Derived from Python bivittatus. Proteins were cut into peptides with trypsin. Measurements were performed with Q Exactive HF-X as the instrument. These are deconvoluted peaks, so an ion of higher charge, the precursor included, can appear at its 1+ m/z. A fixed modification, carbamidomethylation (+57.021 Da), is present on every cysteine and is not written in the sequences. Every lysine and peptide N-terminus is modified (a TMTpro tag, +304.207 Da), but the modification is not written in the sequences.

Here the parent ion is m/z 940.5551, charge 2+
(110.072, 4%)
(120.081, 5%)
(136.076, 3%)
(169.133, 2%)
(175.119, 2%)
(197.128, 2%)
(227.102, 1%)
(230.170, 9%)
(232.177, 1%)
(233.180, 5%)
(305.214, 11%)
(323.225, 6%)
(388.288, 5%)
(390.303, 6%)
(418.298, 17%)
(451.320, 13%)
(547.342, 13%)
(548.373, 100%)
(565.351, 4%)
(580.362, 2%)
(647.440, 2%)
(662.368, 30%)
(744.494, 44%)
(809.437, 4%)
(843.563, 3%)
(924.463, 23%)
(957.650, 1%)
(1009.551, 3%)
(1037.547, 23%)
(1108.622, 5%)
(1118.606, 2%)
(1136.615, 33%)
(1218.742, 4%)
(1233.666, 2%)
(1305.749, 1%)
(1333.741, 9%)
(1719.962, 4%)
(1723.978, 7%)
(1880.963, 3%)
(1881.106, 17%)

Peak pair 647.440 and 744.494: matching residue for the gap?
Observed difference: 97.054. Matching residue: proline (P). Residue mass: 97.053.

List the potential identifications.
{"IEN[+0.9840]FDLVPVPK": "confident"}

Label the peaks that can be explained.
120.08: immonium F, 169.13: internal-VP-CO, 197.13: internal-VP, 305.21: intact tag, 390.30: a(1), 418.30: b(1), 451.32: y(1), 547.34: b(2), 548.37: y(2), 647.44: y(3), 662.37: b(3), 744.49: y(4), 809.44: b(4), 843.56: y(5), 924.46: b(5), 1009.55: a(6), 1037.55: b(6), 1108.62: a(7), 1118.61: b(7)-H2O, 1136.62: b(7), 1218.74: y(8), 1233.67: b(8)